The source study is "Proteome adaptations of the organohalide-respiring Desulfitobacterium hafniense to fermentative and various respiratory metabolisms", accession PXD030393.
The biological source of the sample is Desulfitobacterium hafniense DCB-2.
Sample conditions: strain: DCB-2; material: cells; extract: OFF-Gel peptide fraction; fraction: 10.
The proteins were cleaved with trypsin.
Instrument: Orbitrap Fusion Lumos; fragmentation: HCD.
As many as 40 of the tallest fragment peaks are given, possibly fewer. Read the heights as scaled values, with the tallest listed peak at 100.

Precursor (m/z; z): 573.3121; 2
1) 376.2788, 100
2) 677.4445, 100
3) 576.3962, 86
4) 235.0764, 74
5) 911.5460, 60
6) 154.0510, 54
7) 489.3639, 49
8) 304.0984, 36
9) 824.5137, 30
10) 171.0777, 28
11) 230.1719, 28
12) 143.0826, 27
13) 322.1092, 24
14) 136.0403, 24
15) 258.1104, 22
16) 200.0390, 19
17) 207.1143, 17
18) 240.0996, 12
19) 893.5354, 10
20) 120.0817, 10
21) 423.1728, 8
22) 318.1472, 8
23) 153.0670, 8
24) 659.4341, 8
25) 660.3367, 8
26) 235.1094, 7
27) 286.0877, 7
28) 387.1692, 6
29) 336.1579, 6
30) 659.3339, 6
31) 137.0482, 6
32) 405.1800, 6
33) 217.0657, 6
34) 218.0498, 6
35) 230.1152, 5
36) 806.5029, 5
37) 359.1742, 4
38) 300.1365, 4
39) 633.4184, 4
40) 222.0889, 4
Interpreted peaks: 376.2788 -> y1 +K(tmt), 489.3639 -> y2 +I, 576.3962 -> y3 +S, 677.4445 -> y4 +T, 824.5137 -> y5 +F, 911.5460 -> y6 +S, 235.0764 -> b2 +SM(ox), 322.1092 -> b3 +S, 659.4341 -> y4-H2O, 806.5029 -> y5-H2O, 893.5354 -> y6-H2O, 171.0777 -> b2-CH4SO, 217.0657 -> b2-H2O, 258.1104 -> b3-CH4SO, 304.0984 -> b3-H2O, 405.1800 -> b4-CH4SO, 207.1143 -> internal SF-CO, 235.1094 -> internal SF, 318.1472 -> internal SFT-H2O, 336.1579 -> internal SFT, 120.0817 -> F immonium, 230.1719 -> whole tag
Call: SM(ox)SFTSIK(tmt) (confidence 99%)
Mods: oxidation on M2 and a TMT 6/10/11-plex tag on K8
Calculated mass: 1144.6001 Da
Precursor mass error: +8.3 ppm
Matched intensity: 77%
Backbone bonds with an ion: 6 of 7
Measured neutral mass: 1144.610 Da